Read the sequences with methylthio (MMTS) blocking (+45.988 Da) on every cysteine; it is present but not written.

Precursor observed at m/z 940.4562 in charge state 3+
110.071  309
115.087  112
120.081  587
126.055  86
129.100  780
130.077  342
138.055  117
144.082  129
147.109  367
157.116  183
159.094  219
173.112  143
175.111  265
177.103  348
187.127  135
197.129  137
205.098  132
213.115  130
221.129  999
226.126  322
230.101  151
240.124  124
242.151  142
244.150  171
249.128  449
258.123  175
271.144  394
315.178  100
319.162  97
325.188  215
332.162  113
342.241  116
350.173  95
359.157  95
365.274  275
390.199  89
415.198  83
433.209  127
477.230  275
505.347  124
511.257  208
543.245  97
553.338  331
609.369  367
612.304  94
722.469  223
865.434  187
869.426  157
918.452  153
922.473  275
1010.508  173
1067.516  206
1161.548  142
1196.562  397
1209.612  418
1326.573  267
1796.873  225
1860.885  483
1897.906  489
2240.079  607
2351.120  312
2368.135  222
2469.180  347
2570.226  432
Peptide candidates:
1) TFTTQETITNAESAKEW[+15.9949]FLQSAGDK: weak
Neutral mass: 2818.347 Da
Fragment ions:
F immonium: 120.081
W immonium: 159.094
a2: 221.129
b2: 249.128
y3: 319.162
b3-18: 332.162
b3: 350.173
internal TQE: 359.157
y4: 390.199
b4-18: 433.209
y5: 477.230
y8: 865.434
y9: 1067.516
y10: 1196.562
y16: 1796.873
y17: 1897.906
y21-18: 2351.120

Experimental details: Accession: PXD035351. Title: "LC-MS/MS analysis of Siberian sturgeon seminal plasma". This one is from Acipenser baerii. Experimental condition: material: seminal plasma; treatment: LH-RH injection. Proteins were digested with trypsin. Recorded on Orbitrap Exploris 480.